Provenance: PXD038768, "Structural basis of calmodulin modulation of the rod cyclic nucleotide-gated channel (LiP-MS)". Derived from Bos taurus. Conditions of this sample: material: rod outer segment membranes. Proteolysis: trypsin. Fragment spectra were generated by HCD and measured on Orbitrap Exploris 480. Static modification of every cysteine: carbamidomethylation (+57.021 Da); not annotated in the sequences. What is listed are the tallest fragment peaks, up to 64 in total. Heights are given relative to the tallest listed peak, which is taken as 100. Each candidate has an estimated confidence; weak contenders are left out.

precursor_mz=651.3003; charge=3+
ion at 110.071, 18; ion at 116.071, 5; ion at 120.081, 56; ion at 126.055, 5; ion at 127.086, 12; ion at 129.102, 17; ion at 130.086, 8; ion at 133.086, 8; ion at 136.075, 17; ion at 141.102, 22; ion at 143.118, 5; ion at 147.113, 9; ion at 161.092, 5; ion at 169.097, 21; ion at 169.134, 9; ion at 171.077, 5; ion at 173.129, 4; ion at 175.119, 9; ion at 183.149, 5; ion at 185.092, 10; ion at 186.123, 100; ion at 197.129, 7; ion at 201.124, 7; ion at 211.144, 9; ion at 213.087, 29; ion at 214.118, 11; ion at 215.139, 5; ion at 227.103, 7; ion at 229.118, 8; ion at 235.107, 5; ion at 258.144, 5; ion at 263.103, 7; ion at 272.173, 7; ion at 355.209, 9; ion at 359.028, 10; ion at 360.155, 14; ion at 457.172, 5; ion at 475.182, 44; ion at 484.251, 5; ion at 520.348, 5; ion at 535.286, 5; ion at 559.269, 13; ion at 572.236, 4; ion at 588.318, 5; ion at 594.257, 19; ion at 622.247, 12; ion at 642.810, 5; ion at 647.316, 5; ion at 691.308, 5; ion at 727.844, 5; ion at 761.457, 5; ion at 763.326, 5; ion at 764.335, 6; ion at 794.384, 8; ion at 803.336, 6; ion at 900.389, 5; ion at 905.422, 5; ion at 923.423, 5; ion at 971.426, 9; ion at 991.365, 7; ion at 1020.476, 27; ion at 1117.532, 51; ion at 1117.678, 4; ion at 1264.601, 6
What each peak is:
- 147.113: y1
- 355.209: y3
- 484.251: y4
- 647.316: y5
- 794.384: y6
- 923.423: y7
- 1020.476: y8
- 1117.532: y9
- 559.269: y9++
- 1264.601: y10
- 214.118: b2
- 129.102: y1-H2O
- 130.086: y1-NH3
- 201.124: y2-NH3
- 905.422: y7-H2O
- 186.123: a2
- 169.134: VP-CO internal
- 185.092: PD-CO internal
- 197.129: VP internal
- 213.087: PD internal
- 227.103: PE internal
- 235.107: DF-CO internal
- 263.103: DF internal
- 360.155: PDF internal
- 475.182: PDFD internal
- 622.247: PDFDF internal
- 763.326: PPEFYE internal
- 803.336: PEFYEH internal
- 110.071: H immonium
- 120.081: F immonium
- 136.075: Y immonium
Candidate sequences:
1) NVPDFDFPPEFYEHAK | 99%
Modified residues: none
Calculated monoisotopic mass: 1950.8788 Da
Bond coverage: 10 of 15
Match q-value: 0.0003
From protein: Guanine nucleotide-binding protein G(s) subunit alpha isoforms short (GNAS, P04896)
Location: 136-151
Peptide ends: one end was not made by the enzyme
Stretches of unproven order: N1-V2, P3-D6, H14-A15